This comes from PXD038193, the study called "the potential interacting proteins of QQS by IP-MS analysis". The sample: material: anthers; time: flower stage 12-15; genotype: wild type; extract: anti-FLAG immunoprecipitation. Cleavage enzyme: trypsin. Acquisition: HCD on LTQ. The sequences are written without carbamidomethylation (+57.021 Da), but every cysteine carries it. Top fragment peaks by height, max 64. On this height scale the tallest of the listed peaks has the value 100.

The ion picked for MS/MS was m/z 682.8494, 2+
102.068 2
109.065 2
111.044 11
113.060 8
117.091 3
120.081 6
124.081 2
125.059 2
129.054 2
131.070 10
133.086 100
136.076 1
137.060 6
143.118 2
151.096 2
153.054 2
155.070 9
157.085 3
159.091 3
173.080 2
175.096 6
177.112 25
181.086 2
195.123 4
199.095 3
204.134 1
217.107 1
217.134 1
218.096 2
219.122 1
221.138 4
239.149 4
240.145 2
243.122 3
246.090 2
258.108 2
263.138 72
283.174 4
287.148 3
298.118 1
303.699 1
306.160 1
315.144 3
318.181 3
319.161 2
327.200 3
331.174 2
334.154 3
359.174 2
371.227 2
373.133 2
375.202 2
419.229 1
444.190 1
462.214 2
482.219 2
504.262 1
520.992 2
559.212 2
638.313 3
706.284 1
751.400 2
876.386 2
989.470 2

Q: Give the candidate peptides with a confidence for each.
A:
1. GIFWQEDIIPF: 98%

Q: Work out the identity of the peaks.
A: 120.081 Imm-F, 143.118 a2, 159.091 Imm-W, 263.138 y2, 318.181 b3, 373.133 int. QED, 444.190 int. WQE, 462.214 int. FWQ, 504.262 b4, 559.212 int. WQED, 876.386 b7, 989.470 b8

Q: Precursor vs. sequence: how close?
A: The calculated m/z is 682.8479, so the error is +2.2 ppm.